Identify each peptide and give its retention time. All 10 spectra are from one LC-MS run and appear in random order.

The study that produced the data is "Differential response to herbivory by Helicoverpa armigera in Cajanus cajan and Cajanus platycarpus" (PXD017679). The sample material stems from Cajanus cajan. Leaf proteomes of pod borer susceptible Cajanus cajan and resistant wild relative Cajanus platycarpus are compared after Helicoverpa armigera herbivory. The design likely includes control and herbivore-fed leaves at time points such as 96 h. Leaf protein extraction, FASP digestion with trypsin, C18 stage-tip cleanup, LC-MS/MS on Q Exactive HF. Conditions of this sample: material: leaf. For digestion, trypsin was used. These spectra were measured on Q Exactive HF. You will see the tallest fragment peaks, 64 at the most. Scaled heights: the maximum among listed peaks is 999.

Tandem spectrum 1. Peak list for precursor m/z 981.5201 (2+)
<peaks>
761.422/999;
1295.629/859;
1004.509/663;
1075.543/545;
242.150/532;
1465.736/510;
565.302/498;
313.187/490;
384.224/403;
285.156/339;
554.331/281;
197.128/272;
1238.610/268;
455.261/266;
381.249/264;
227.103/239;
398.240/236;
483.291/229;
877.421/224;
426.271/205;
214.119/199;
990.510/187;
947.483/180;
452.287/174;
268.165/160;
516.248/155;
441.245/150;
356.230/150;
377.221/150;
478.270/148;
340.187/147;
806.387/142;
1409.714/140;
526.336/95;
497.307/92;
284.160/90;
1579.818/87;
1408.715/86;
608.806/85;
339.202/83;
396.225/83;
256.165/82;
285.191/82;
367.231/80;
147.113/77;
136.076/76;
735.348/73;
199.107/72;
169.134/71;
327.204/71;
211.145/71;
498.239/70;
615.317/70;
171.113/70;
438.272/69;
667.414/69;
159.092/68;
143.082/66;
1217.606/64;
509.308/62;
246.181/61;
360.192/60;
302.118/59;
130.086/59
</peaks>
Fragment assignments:
  130.09 y1-NH3
  136.08 imm. Y
  143.08 b2
  147.11 y1
  169.13 internal-PV-CO
  171.11 internal-AV
  197.13 internal-PV
  199.11 internal-EP-CO
  227.10 internal-EP
  242.15 b3
  246.18 y2
  256.17 internal-AAL
  284.16 internal-PVS
  285.19 a4
  313.19 b4
  356.23 a5
  360.19 y3-NH3
  377.22 y3
  384.22 b5
  478.27 y4
  497.31 b6
  516.25 internal-PVSTM
  526.34 a7
  554.33 b7
  565.30 y5
  615.32 internal-PVSTMV
  667.41 b8
  761.42 y7
  947.48 y9
  1004.51 y10
  1075.54 y11
  1238.61 y12
  1295.63 y13
  1408.72 y14
  1409.71 y14 M+1
  1465.74 y15
Possible identities:
1. AAVAALGLGYAGGEPVSTMVK, high, 99%
RT: 84.1 min

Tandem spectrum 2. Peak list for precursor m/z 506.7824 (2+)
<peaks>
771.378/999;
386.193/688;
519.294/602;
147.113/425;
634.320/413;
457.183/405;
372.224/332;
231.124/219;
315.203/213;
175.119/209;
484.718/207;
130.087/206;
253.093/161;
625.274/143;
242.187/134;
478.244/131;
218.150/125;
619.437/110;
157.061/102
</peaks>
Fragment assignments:
  130.09 y1-NH3
  147.11 y1
  218.15 y2
  242.19 b2
  253.09 internal-HD
  315.20 y3
  372.22 y4
  386.19 y7 2+
  457.18 internal-HDFG
  519.29 y5
  634.32 y6
  771.38 y7
Possible identities:
1. LKHDFGPAK, high, 99%
RT: 23.1 min

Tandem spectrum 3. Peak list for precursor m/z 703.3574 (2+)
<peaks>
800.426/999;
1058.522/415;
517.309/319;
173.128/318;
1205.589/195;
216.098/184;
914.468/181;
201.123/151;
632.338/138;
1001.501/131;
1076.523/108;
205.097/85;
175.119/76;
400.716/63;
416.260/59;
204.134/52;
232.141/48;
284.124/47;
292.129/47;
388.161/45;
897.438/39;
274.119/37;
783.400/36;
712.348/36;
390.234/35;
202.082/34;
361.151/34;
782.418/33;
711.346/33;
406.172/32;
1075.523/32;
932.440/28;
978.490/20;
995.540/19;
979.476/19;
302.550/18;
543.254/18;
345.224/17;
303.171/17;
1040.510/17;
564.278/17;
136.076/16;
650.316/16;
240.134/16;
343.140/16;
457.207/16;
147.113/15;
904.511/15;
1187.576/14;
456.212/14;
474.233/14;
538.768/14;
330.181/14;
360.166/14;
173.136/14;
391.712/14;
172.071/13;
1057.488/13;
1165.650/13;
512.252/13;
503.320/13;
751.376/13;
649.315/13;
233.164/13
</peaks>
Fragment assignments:
  173.13 a2
  175.12 y1
  201.12 b2
  202.08 internal-SN
  205.10 internal-FG
  274.12 internal-FGS-H2O
  284.12 internal-PAD
  292.13 internal-FGS
  330.18 b3-H2O
  391.71 y8-H2O 2+
  400.72 y8 2+
  406.17 internal-FGSN
  474.23 b5-H2O
  517.31 y5
  632.34 y6
  782.42 y8-H2O
  783.40 y8-NH3
  800.43 y8
  897.44 y9-NH3
  914.47 y9
  1001.50 y10
  1040.51 y11-H2O
  1058.52 y11
  1187.58 y12-H2O
  1205.59 y12
Possible identities:
1. SLFGSNPADSALAR, high, 99%
Likely also present: KLGLEYTVISVGK (2+, m/z 703.92): y1 147.11, y2 204.13, y4 390.23, y5 503.32, b8 904.51, y9 995.54, y11 1165.65
RT: 71.3 min

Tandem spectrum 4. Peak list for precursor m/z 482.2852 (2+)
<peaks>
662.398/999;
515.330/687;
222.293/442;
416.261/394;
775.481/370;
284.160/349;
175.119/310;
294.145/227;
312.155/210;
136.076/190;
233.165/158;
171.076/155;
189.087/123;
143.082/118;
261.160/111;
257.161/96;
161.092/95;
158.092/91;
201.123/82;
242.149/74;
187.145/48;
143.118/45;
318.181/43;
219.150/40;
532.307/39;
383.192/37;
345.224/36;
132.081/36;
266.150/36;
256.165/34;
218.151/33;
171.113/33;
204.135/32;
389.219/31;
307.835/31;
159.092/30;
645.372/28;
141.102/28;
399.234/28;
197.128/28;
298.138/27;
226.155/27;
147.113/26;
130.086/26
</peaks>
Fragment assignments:
  143.08 internal-AA
  143.12 internal-VA-CO
  158.09 y1-NH3
  161.09 a2
  171.08 b2-H2O
  171.11 internal-VA
  175.12 y1
  189.09 b2
  233.17 internal-LF-CO
  242.15 internal-VAA
  257.16 y2-NH3
  261.16 internal-LF
  284.16 b3-H2O
  318.18 internal-FVA
  345.22 y3
  389.22 internal-FVAA
  399.23 y4-NH3
  416.26 y4
  515.33 y5
  645.37 y6-NH3
  662.40 y6
  775.48 y7
Possible identities:
1. STLFVAAVR, high, 99%
RT: 65.6 min

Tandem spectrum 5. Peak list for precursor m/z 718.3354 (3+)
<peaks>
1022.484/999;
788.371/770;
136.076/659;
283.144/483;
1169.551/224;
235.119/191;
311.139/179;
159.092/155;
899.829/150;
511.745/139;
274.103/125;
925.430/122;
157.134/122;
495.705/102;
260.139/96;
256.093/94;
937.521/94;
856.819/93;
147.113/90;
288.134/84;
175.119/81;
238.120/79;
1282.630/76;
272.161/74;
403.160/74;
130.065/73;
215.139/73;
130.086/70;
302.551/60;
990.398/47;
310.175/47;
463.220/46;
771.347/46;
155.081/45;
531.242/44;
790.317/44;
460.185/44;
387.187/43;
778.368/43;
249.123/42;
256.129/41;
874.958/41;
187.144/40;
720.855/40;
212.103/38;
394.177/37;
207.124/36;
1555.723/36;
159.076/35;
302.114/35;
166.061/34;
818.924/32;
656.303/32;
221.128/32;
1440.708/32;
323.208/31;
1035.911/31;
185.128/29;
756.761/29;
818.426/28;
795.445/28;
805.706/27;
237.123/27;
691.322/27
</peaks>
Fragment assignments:
  136.08 imm. Y
  157.13 internal-AL-CO
  159.08 internal-SA
  159.09 imm. W
  175.12 y1
  185.13 internal-AL
  207.12 internal-PH-CO
  221.13 internal-FT-CO
  235.12 internal-PH
  249.12 internal-FT
  256.09 internal-DSA-H2O
  260.14 internal-TW-CO
  272.16 internal-SAL
  274.10 internal-DSA
  283.14 a2
  288.13 internal-TW
  302.11 internal-WD
  311.14 b2
  387.19 internal-DSAL
  394.18 b3-H2O
  403.16 internal-TWD
  460.19 internal-WDSA
  463.22 y7 2+
  511.75 y8 2+
  691.32 y5
  720.86 y12 2+
  771.35 y6-NH3
  778.37 y13 2+
  788.37 y6
  925.43 y7
  1022.48 y8
  1169.55 y9
  1282.63 y10
  1440.71 y12
  1555.72 y13
Possible identities:
1. YFTWDSALFPHPQEMQR, high, 99%
RT: 93.7 min

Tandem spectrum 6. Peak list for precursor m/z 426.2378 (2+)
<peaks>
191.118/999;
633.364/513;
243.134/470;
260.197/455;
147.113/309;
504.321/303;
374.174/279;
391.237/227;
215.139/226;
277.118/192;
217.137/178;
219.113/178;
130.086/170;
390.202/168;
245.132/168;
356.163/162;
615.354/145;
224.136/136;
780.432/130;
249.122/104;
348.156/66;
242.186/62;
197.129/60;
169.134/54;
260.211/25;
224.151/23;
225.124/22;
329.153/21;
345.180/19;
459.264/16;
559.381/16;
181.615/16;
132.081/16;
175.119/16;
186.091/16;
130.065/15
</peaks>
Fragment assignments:
  130.09 y1-NH3
  147.11 y1
  191.12 a2
  215.14 internal-EL-CO
  217.14 internal-LM-CO
  219.11 b2
  225.12 internal-EL-H2O
  242.19 y2-H2O
  243.13 internal-EL
  245.13 internal-LM
  249.12 internal-FE-CO
  260.20 y2
  277.12 internal-FE
  348.16 b3
  356.16 internal-ELM-H2O
  374.17 internal-ELM
  390.20 internal-FEL
  391.24 y3
  504.32 y4
  615.35 y5-H2O
  633.36 y5
  780.43 y6
Possible identities:
1. AFELMLK, high, 99%
RT: 75.3 min

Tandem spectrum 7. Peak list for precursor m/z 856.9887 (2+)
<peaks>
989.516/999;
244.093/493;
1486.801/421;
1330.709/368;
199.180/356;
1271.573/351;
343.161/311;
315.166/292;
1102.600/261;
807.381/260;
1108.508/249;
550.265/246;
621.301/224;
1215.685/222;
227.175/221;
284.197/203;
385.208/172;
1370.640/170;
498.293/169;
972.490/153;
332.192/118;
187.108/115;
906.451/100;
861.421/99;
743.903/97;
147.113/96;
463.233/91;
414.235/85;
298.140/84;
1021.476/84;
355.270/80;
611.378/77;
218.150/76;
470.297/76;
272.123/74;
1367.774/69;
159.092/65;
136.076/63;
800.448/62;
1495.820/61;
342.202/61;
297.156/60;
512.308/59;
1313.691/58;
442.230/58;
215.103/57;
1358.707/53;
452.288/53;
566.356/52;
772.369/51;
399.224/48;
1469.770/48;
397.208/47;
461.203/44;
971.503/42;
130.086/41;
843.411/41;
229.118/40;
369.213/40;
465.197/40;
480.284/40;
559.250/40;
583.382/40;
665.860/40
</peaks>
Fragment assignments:
  130.09 y1-NH3
  147.11 y1
  187.11 internal-VD-CO
  199.18 a2
  215.10 internal-VD
  218.15 y2
  227.18 b2
  229.12 internal-DL
  272.12 internal-GVD
  284.20 b3
  342.20 internal-DLL
  385.21 internal-IGVD
  470.30 a5
  480.28 b5-H2O
  498.29 b5
  583.38 a6
  611.38 b6
  665.86 y11 2+
  743.90 y13 2+
  772.37 internal-PNRFEQ
  800.45 y14 2+
  971.50 y8-H2O
  972.49 y8-NH3
  989.52 y8
  1102.60 y9
  1215.69 y10
  1313.69 y11-NH3
  1330.71 y11
  1367.77 b12
  1469.77 y13-NH3
  1486.80 y13
  1495.82 b13
Possible identities:
1. IIGVDLLPNRFEQAK, high, 99%
Likely also present: GADVVYSDVWASMGQK (2+, m/z 856.90): b3 244.09, y3 332.19, b4 343.16, b5 442.23, y4 463.23, y5 550.27, y6 621.30, y7 807.38, y8 906.45, y9 1021.48, y10 1108.51, y11 1271.57, y12 1370.64
RT: 82.3 min

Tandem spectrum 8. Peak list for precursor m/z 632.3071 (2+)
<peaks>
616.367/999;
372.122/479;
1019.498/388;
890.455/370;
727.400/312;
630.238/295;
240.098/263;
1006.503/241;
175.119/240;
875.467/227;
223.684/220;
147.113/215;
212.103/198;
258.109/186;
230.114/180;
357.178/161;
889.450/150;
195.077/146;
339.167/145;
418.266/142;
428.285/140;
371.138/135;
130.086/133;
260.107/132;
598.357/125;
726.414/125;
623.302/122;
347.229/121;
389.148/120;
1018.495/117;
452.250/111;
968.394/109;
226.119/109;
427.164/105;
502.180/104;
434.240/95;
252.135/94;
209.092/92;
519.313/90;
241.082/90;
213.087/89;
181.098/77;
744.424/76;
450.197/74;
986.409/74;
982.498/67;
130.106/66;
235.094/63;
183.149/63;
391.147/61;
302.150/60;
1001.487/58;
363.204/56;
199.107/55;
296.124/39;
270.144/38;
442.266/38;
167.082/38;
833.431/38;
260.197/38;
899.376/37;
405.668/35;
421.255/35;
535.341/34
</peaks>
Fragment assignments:
  130.09 y1-NH3
  147.11 y1
  181.10 internal-PT-H2O
  199.11 internal-PT
  226.12 internal-QP
  230.11 a2
  240.10 b2-H2O
  241.08 b2-NH3
  252.14 internal-PTA-H2O
  258.11 b2
  260.11 internal-MQ
  260.20 y2
  270.14 internal-PTA
  347.23 y3
  357.18 internal-PTAS
  371.14 b3-H2O
  372.12 b3-NH3
  389.15 b3
  391.15 internal-MMQ
  418.27 y4
  502.18 b4-H2O
  519.31 y5
  598.36 y6-H2O
  616.37 y6
  623.30 precursor-H2O 2+
  630.24 b5-H2O
  726.41 y7-H2O
  727.40 y7-NH3
  744.42 y7
  875.47 y8
  899.38 b8-H2O
  986.41 b9-H2O
  1006.50 y9
Possible identities:
1. QEMMQPTASIK, high, 99%
RT: 45.9 min

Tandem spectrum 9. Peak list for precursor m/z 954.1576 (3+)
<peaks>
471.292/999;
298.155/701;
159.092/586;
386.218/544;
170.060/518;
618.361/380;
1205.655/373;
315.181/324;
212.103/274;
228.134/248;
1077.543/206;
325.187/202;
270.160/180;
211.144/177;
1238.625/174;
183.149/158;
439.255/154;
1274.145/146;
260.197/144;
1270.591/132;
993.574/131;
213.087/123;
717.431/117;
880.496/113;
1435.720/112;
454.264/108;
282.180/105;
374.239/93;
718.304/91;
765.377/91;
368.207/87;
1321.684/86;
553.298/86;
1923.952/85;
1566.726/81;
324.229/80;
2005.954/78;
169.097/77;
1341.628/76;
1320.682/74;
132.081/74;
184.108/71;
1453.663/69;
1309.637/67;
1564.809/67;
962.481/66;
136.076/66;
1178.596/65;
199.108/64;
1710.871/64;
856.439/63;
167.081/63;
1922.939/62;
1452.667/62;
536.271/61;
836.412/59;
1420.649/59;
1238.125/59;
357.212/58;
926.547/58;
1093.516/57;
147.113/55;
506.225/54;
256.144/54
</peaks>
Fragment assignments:
  136.08 imm. Y
  147.11 y1
  159.09 imm. W
  169.10 internal-AP
  183.15 internal-PL-CO
  184.11 internal-NP-CO
  211.14 internal-PL
  212.10 internal-NP
  213.09 internal-PD
  228.13 internal-NL
  260.20 y2
  282.18 internal-APL
  298.16 b2-NH3
  315.18 b2
  324.23 internal-PLI
  325.19 internal-PNL
  357.21 y3-NH3
  368.21 b3-H2O
  374.24 y3
  386.22 b3
  439.26 internal-PLID
  454.26 y4-NH3
  471.29 y4
  506.23 internal-DFKD
  553.30 internal-PLIDN
  618.36 y5
  717.43 y6
  718.30 internal-PDFKDD
  880.50 y7
  993.57 y8
  1205.66 y10
  1238.13 y21 2+
  1320.68 y11
  1321.68 y11 M+1
  1435.72 y12
  1710.87 y14
  1922.94 y16
  1923.95 y16 M+1
Possible identities:
1. WKAPLIDNPDFKDDPDLYVFPNLK, high, 99%
RT: 99.6 min

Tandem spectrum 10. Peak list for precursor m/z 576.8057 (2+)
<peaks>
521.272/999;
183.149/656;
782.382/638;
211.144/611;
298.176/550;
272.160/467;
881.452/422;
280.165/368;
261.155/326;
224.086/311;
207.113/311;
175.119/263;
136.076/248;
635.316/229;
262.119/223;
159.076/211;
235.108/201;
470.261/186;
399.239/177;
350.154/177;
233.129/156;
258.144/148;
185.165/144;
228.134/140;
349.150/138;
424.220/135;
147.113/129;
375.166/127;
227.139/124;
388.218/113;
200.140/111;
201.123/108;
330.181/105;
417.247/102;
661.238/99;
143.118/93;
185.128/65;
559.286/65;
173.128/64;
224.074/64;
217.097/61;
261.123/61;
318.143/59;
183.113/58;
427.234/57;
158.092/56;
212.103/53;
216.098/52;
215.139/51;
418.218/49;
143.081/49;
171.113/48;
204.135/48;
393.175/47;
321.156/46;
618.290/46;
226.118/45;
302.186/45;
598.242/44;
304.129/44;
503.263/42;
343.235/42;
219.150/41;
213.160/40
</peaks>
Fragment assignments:
  136.08 imm. Y
  147.11 y1
  159.08 b2
  204.14 y2
  261.16 y3
  272.16 b3
  318.14 internal-PYG
  375.17 internal-NPY
  417.25 internal-GLVF
  424.22 y4
  521.27 y5
  618.29 y6-NH3
  635.32 y6
  782.38 y7
  881.45 y8
Possible identities:
1. TGLVFNPYGGK, high, 99%
RT: 67.8 min